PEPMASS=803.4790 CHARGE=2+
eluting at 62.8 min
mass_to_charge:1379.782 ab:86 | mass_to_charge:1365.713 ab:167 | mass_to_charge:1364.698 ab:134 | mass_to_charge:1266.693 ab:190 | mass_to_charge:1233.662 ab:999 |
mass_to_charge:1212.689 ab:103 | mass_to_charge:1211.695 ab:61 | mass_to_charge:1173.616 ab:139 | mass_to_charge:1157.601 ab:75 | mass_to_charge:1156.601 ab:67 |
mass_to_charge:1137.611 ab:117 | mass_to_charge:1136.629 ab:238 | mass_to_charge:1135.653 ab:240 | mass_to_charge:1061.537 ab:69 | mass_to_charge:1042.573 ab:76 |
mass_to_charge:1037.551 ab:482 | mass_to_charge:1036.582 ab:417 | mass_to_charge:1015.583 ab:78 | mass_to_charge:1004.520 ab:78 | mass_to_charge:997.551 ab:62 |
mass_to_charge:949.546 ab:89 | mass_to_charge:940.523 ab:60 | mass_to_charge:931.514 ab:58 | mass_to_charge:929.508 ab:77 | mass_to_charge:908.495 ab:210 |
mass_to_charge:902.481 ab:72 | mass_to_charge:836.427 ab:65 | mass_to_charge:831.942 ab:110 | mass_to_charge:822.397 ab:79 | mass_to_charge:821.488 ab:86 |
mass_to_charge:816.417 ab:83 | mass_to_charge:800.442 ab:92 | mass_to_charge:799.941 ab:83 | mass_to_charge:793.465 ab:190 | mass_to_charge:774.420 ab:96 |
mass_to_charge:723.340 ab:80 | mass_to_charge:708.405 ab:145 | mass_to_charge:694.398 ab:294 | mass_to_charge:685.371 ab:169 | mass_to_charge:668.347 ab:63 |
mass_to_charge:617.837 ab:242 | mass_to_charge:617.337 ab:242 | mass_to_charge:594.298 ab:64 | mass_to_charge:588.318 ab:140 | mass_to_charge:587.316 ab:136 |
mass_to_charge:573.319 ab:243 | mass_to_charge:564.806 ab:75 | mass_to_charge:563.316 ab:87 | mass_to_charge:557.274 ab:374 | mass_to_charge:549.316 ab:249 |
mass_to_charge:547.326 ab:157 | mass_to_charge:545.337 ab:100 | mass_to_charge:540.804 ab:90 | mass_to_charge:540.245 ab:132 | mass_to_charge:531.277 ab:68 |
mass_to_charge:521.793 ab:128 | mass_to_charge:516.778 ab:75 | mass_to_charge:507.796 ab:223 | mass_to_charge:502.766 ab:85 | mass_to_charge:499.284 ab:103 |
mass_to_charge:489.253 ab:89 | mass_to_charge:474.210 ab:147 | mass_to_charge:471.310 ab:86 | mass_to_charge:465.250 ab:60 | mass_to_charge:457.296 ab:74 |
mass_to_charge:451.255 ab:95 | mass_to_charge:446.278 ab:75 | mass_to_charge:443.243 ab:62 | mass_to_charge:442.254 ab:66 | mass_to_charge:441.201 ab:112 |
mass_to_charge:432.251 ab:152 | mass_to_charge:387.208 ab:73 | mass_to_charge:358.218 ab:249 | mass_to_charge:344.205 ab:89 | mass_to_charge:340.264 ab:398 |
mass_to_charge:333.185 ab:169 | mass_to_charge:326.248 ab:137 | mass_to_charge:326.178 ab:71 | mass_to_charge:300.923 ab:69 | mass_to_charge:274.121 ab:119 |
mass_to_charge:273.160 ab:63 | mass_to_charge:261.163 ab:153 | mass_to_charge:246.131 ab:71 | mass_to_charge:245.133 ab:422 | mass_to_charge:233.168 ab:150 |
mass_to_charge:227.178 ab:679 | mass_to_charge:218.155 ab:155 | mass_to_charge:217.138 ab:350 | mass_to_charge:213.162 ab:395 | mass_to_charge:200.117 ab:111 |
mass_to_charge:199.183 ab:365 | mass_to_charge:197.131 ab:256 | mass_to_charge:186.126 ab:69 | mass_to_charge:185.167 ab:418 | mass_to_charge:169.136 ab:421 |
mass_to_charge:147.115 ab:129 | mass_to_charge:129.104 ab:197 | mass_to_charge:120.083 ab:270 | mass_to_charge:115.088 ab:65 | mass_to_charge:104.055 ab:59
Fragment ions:
mz,ion
104.06,imm. M
129.10,y1-H2O
147.12,y1
199.18,a2
218.16,y2
227.18,b2
333.19,y3
340.26,b3
432.25,y4
471.31,b4
545.34,y5
708.41,y6
821.49,y7
949.55,y8
1036.58,y9
1135.65,y10
1266.69,y11
1379.78,y12
ID: LLLMVSQLYIVDAK [99%]
Modifications: none
Precursor mass error: +13.9 ppm
Matched intensity: 23%
Bond coverage: 12 of 13

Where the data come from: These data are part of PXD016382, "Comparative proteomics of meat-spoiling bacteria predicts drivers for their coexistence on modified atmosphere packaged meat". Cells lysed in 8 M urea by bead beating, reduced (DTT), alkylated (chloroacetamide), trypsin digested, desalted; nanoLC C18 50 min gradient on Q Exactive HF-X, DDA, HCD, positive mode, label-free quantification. Conditions of this sample: material: bacterial cells; medium: meat simulation medium; time: exponential growth phase. Protein cleavage by trypsin. Acquisition: HCD on Q Exactive HF-X.